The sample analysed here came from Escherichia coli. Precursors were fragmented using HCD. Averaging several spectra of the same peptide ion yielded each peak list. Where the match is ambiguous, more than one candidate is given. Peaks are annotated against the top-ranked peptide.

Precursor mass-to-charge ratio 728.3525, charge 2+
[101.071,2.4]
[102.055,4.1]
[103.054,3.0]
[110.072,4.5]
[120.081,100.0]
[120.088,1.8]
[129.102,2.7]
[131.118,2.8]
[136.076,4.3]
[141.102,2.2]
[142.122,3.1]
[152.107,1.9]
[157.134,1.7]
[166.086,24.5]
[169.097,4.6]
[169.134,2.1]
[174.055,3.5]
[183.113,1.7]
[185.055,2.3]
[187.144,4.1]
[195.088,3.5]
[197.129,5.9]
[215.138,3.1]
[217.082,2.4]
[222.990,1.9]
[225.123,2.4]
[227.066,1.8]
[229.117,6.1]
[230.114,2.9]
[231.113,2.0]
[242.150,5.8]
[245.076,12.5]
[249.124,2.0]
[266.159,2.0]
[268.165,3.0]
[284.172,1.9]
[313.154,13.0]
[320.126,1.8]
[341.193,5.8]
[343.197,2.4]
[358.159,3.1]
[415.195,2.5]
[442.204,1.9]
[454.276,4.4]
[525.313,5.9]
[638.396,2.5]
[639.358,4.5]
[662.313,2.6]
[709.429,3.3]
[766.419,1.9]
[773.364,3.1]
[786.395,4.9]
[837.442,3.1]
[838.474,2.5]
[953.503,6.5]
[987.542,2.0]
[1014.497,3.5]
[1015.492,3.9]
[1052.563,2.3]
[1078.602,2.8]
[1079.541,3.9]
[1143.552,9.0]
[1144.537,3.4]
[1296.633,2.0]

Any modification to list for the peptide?
Modified: yes (oxidation on M6).

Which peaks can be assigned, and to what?
166.086  y1
313.154  y2
442.204  y3
242.150  b2
639.358  b5
786.395  b6
1014.497  b8
1143.552  b9
225.123  b2-NH3
1079.541  b9-CH4SO
217.082  internal DE-CO
227.066  internal DE-H2O
229.117  internal LD
245.076  internal DE
358.159  internal LDE
101.071  imm Q
102.055  imm E
110.072  imm H
120.081  imm F
1015.492  b8 13C
1144.537  b9 13C

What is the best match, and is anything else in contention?
LQFHLM[Oxidation]LDEFF, high, 99%

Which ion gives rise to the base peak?
m/z 120.081: imm F, the immonium ion of phenylalanine.

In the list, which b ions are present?
b2, b5, b6, b8 and b9.

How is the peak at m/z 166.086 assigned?
The ion y1 gives the peak at m/z 166.086; it corresponds to the last residue (F), charge 1+.

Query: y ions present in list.
y1, y2 and y3.